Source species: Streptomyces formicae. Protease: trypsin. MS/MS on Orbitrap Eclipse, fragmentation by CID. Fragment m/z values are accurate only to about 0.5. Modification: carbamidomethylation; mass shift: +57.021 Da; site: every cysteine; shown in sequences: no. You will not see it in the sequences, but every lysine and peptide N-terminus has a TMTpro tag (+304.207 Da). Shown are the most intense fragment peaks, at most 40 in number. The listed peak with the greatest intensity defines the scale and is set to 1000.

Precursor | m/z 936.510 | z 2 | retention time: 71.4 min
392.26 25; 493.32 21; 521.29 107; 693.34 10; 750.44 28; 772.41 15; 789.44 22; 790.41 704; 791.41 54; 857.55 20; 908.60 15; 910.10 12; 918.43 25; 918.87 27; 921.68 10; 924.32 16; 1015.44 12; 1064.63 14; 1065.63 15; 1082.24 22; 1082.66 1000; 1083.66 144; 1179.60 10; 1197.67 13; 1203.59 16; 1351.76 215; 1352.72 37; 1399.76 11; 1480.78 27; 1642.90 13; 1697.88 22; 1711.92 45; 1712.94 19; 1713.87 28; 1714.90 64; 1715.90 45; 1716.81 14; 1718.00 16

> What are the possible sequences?
SEPGDPGATGLLQAVR 99%

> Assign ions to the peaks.
392.26  b1
521.29  b2
772.41  b5-18
790.41  b5
791.41  b5+i
1064.63  y11-18
1082.66  y11
1083.66  y11+i
1351.76  y14
1352.72  y14+i
1399.76  b12
1480.78  y15
1697.88  b15

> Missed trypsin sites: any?
It has none.

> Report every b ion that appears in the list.
b1, b2, b5, b12 and b15.

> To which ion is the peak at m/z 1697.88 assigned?
The identity of the m/z 1697.88 peak is b15: the first 15 residues (SEPGDPGATGLLQAV), charge 1+.

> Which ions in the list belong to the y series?
y11, y14 and y15.